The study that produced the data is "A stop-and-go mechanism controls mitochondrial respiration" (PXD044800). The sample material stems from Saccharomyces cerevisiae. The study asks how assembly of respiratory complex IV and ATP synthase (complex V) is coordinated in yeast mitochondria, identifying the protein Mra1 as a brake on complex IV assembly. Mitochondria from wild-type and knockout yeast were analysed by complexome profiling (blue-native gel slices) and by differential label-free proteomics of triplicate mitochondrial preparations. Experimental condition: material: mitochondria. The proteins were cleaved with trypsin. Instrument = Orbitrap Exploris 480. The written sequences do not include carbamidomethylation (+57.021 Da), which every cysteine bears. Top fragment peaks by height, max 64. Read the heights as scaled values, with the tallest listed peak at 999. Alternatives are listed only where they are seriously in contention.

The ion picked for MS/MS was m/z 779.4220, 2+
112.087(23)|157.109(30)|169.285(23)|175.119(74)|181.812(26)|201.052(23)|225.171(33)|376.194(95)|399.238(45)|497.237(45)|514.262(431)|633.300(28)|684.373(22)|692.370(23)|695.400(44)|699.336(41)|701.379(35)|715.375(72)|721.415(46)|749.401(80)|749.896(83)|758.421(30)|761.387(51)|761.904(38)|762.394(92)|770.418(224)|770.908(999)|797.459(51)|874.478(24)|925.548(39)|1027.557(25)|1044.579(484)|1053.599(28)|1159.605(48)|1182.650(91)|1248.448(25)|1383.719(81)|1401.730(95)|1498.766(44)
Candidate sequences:
#1 RLEDAVLKQESNR 0.99
Molecular formula: C64H112N22O23; Precursor mass error: +1.5 ppm; Bond coverage: 9 of 12; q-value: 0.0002; Protein: Mitochondrial inner membrane m-AAA protease component YTA12 (YTA12, P40341); Residues: 106-118; Measured neutral mass: 1556.829 Da; Residues whose order the peaks leave open: L2-E3, A5-V6, S11-N12
Fragment assignments: precursor-NH3²⁺ 770.908, y9 1044.579, b4 514.262, precursor-H2O²⁺ 770.418, y3 376.194, y12 1401.730, b10 1182.650, b12 1383.719, y1 175.119, b7 797.459, y6 761.387, y10 1159.605, b3 399.238, b4-NH3 497.237, b8 925.548, y12²⁺ 701.379, y1-H2O 157.109, y5 633.300, b9 1053.599, y9-NH3 1027.557, y7 874.478, imm. R-NH3 112.087, b12²⁺ 692.370, b6 684.373